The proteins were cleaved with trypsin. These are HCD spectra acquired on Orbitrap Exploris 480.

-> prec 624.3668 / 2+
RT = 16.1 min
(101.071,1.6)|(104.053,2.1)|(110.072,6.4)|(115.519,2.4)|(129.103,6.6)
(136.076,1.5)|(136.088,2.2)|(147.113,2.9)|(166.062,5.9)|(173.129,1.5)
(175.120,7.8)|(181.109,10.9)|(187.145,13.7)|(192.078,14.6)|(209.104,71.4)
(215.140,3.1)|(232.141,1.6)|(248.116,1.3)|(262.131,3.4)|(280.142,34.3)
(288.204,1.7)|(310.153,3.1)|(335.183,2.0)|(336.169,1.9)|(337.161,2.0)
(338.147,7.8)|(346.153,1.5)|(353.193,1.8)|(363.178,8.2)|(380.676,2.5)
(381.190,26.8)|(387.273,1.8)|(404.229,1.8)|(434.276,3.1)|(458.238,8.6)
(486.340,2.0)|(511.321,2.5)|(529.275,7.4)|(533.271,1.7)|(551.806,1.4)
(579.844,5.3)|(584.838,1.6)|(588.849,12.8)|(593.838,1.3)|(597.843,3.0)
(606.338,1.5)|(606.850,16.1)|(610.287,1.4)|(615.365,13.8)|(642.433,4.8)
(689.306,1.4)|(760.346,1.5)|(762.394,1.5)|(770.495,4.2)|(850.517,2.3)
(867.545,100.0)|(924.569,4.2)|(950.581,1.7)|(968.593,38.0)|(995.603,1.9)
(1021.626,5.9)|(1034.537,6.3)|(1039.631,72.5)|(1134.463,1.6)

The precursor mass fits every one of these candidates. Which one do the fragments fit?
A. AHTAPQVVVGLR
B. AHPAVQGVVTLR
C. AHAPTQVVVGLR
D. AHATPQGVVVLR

Best fit: D
Match counts for b and y ions: 12 for A, 5 for B, 10 for C and 15 for D.

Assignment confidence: 99%
Labelled peaks:
imm. Q	101.071
imm. H	110.072
y_1+	175.120
a_2+	181.109
b_2+	209.104
b_3-H2O+	262.131
b_3+	280.142
y_2+	288.204
int. HAT	310.153
a_4+	353.193
b_4-H2O+	363.178
b_4+	381.190
y_3+	387.273
y_8++	434.276
y_4+	486.340
y_11-H2O++	579.844
y_11++	588.849
precursor-H2O++	615.365
y_6+	642.433
b_8+	762.394
y_7+	770.495
y_8-NH3+	850.517
y_8+	867.545
y_9-H2O+	950.581
y_9+	968.593
y_10-H2O+	1021.626
y_10+	1039.631